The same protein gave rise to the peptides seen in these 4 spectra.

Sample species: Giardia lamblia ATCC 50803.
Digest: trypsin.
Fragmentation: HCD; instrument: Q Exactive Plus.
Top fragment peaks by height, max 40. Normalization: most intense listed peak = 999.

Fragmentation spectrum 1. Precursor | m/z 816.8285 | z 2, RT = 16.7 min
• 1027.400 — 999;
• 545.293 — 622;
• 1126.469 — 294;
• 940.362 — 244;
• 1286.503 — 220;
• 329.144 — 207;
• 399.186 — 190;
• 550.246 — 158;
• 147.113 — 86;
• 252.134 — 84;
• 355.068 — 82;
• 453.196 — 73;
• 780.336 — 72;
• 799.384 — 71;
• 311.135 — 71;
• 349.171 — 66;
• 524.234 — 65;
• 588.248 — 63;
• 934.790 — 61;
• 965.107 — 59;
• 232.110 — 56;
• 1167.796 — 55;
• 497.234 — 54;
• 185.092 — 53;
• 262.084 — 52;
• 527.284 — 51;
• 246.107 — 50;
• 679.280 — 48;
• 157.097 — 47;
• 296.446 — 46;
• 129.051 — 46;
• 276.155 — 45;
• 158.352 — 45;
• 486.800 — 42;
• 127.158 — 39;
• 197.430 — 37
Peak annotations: y1 147.113; b3 246.107; internal TC[Carbamidomethyl] 262.084; b4-18 329.144; y3 349.171; y5 550.246; b6-18 588.248; y6 679.280; y7 780.336; y8 940.362; y9 1027.400; y10 1126.469; y11 1286.503
Best hit: SGTTC[Carbamidomethyl]VSC[Carbamidomethyl]TESNSDK 99%

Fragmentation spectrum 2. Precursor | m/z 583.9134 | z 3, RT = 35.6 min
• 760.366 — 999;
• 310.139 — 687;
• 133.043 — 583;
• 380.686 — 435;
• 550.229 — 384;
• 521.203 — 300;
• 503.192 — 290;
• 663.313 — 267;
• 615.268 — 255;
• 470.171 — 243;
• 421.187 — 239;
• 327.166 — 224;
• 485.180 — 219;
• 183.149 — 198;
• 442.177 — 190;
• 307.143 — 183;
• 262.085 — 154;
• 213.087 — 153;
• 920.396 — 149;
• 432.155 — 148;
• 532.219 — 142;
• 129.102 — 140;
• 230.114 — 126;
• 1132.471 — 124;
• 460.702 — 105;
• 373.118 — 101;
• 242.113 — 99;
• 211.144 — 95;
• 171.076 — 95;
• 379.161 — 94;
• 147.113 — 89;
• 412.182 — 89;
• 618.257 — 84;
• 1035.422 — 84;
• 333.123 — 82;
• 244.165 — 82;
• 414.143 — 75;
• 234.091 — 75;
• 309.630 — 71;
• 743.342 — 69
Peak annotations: y1-18 129.102; a1 133.043; y1 147.113; internal PI-28 183.149; internal PI 211.144; internal PD 213.087; a2 234.091; b2 262.085; y2 307.143; internal PPD 310.139; internal PDC[Carbamidomethyl] 373.118; y6(2+) 380.686; y3 421.187; b4-18 432.155; y7(2+) 460.702; internal PPDC[Carbamidomethyl] 470.171; b5-18 503.192; b5 521.203; y4-18 532.219; y4 550.229; y10(2+) 615.268; b6 618.257; y5 663.313; y6-17 743.342; y6 760.366; y7 920.396; y8 1035.422; y9 1132.471
Best hit: C[Carbamidomethyl]TSTAPPDC[Carbamidomethyl]PIENC[Carbamidomethyl]K 99%

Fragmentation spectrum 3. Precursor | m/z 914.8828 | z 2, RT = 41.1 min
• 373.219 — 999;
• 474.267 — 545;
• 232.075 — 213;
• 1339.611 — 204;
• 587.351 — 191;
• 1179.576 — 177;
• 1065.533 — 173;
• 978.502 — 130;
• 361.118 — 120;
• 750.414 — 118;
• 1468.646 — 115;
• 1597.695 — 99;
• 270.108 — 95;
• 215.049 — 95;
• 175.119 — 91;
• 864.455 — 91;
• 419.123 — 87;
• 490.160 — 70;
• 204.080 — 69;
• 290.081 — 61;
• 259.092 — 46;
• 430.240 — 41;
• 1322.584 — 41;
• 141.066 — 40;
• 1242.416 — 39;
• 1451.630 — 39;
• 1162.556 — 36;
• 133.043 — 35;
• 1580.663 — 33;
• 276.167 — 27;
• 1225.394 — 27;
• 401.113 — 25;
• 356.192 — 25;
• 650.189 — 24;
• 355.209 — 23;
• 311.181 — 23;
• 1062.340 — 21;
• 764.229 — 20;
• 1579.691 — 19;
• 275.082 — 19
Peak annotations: C(cam) immonium 133.043; y1 175.119; a2 204.080; b2 232.075; internal EE 259.092; internal C[Carbamidomethyl]N 275.082; y2 276.167; internal C[Carbamidomethyl]E 290.081; y3-18 355.209; y3-17 356.192; b3 361.118; y3 373.219; internal C[Carbamidomethyl]EE-18 401.113; internal C[Carbamidomethyl]EE 419.123; y4 474.267; b4 490.160; y5 587.351; b5 650.189; y6 750.414; b6 764.229; y7 864.455; y8 978.502; y9 1065.533; y10-17 1162.556; y10 1179.576; b10-17 1225.394; b10 1242.416; y11-17 1322.584; y11 1339.611; y12-17 1451.630; y12 1468.646; y13-18 1579.691; y13-17 1580.663; y13 1597.695
Best hit: AC[Carbamidomethyl]EEC[Carbamidomethyl]NSNNYLTPTR 99%

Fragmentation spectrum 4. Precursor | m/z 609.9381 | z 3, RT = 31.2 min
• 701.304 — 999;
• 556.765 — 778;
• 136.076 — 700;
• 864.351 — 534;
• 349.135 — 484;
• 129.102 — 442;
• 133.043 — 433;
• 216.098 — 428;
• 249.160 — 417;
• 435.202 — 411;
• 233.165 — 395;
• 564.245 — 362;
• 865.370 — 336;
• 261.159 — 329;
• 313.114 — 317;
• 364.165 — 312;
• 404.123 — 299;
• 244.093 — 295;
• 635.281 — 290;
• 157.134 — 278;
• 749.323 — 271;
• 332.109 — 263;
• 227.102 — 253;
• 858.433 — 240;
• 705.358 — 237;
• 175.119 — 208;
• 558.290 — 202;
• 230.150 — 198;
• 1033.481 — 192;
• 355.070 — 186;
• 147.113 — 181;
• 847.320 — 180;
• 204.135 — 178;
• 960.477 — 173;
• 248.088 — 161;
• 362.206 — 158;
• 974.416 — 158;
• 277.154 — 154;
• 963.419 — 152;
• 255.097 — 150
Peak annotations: y1-18 129.102; C(cam) immonium 133.043; Y immonium 136.076; y1 147.113; y2 204.135; a2 249.160; b2 277.154; y3 364.165; y4 435.202; y5 564.245; y6 635.281; b6 705.358; y7 749.323; y8-17 847.320; y8 864.351; y9 963.419
Best hit: YLKDNAC[Carbamidomethyl]VDNAEAC[Carbamidomethyl]GK 99%

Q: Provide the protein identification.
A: VSP with INR (GL50803_0014586, A0A644F893, Giardia intestinalis).

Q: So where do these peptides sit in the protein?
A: YLKDNACVDNAEACGK (183-198), CTSTAPPDCPIENCK (337-351), ACEECNSNNYLTPTR (359-373), SGTTCVSCTESNSDK (635-649).

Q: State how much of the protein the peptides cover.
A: Covered residues: 61/719 (8%).